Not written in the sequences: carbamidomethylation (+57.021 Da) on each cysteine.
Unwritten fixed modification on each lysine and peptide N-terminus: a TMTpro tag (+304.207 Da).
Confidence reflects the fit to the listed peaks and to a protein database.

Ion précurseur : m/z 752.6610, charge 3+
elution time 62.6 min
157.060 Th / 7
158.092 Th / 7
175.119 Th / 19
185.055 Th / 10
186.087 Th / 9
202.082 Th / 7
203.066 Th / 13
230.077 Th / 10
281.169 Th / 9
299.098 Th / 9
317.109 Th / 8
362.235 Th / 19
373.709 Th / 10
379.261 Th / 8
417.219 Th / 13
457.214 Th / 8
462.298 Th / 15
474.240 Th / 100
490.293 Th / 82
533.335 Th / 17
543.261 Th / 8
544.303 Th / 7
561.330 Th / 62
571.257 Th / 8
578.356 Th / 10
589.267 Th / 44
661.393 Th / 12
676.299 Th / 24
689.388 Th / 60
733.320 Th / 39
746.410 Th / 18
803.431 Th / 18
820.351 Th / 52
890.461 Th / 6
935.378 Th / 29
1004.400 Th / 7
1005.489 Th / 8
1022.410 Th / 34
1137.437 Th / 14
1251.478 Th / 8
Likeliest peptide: GQAQGGSDNDSDSGSN(+0.98)GGGQR 99%
PTMs: deamidation on N16; Elemental formula: C78[13C]7H135N29[15N]2O41; Error: +0.2 ppm; Matched intensity: 93%; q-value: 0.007; Protein match: RNA polymerase II-associated factor 1 homolog (PAF1, Q8N7H5); Position in protein: 472-492; Protein's organism: Homo sapiens; Order taken from the database: G18-Q20
Assignments:
- 175.119: y1
- 417.219: y4
- 474.240: y5
- 589.267: y6
- 676.299: y7
- 733.320: y8
- 820.351: y9
- 935.378: y10
- 1022.410: y11
- 1137.437: y12
- 1251.478: y13
- 362.235: b1
- 490.293: b2
- 561.330: b3
- 689.388: b4
- 746.410: b5
- 803.431: b6
- 890.461: b7
- 1005.489: b8
- 158.092: y1-NH3
- 457.214: y5-NH3
- 1004.400: y11-H2O
- 544.303: b3-NH3
- 462.298: a2
- 533.335: a3
- 661.393: a4
- 185.055: internal SD-H2O
- 186.087: internal QG
- 202.082: internal GGS
- 203.066: internal SD
- 230.077: internal DN
- 299.098: internal SDN-H2O
- 317.109: internal SDN

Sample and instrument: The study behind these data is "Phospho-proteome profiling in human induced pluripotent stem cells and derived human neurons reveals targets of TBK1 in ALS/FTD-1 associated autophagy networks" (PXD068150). The sample under study is from Homo sapiens. Cell pellets lysed in guanidine HCl, reduced, alkylated, LysC/trypsin digested, TMTpro 18-plex labelled and pooled; TiO2 phosphopeptide enrichment with flow-through kept; high-pH reversed-phase fractionation; Orbitrap LC-MS/MS with HCD MS2. Protease: trypsin. Ions fragmented via HCD.